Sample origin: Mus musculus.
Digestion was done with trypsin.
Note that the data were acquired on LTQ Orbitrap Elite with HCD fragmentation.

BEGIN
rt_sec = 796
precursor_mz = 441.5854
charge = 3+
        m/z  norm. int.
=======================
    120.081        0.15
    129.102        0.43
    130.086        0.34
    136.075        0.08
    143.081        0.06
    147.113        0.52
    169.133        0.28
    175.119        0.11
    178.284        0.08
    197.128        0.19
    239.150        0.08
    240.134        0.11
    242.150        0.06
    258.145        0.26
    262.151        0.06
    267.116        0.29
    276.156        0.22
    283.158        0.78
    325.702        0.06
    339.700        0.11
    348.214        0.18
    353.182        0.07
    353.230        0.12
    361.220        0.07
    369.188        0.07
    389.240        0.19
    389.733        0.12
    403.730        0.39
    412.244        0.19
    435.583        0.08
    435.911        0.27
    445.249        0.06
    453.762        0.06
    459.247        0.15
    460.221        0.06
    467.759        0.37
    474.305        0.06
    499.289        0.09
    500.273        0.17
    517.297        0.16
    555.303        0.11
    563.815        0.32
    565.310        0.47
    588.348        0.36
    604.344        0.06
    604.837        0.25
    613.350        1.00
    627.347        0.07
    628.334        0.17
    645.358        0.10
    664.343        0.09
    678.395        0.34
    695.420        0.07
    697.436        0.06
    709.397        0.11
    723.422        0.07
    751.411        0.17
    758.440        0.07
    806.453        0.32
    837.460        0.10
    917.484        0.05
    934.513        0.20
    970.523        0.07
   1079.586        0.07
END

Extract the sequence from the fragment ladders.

Converting the precursor at m/z 441.5854 (3+) to neutral mass gives 1321.734 Da.

y-ion series, C-terminus onward, starting at 19.018 (water plus a proton):
y1 147.113: +128.095 = K
y2 276.156: +129.043 = E
y3 389.240: +113.084 = L/I
y4 517.297: +128.057 = Q
y5 645.358: +128.061 = Q
y6 758.440: +113.082 = L/I
y8 970.523: +212.083 = maybe D + P; order not shown
Between the last y ion and the whole peptide (MH+): 352.22 = a stretch that the mass alone does not identify

The b ions, taken from the N-terminus, build up from a proton (1.007):
b2 197.128: +196.121 = maybe P + V; order not shown
b3 353.230: +156.102 = R
b5 565.310: +212.080 = maybe D + P; order not shown
b6 678.395: +113.085 = L/I
b7 806.453: +128.058 = Q
b8 934.513: +128.060 = Q
MH+ less water exceeds the last b ion by 370.22, corresponding to a stretch that the mass alone does not identify

Sequence with mass gaps: [gap 196.121]R[gap 212.080]LQQLEK. Leu and Ile weigh the same, so both are written L.

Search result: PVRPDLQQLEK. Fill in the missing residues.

PV weighs 196.121, for the gap of 196.121.
PD weighs 212.080, for the gap of 212.080.
The whole peptide comes to 1321.735 Da, against 1321.734 measured.

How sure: 0.99
Matched peaks: {"y(1)-H2O": 129.102, "y(1)-NH3": 130.086, "y(1)": 147.113, "a(2)": 169.133, "b(2)": 197.128, "internal-LQ": 242.150, "y(2)-H2O": 258.145, "y(2)": 276.156, "b(5)^2": 283.158, "b(6)^2": 339.700, "b(3)": 353.230, "internal-RPD": 369.188, "y(3)": 389.240, "b(7)^2": 403.730, "p-H2O^3": 435.583, "p-NH3^3": 435.911, "b(8)-NH3^2": 459.247, "b(8)^2": 467.759, "y(4)-H2O": 499.289, "y(4)-NH3": 500.273, "y(4)": 517.297, "y(9)-NH3^2": 555.303, "y(9)^2": 563.815, "b(5)": 565.310, "y(10)-H2O^2": 604.344, "y(10)-NH3^2": 604.837, "y(10)^2": 613.350, "y(5)-H2O": 627.347, "y(5)-NH3": 628.334, "y(5)": 645.358, "b(6)": 678.395, "y(6)": 758.440, "b(7)": 806.453, "b(8)-NH3": 917.484, "b(8)": 934.513, "y(8)": 970.523}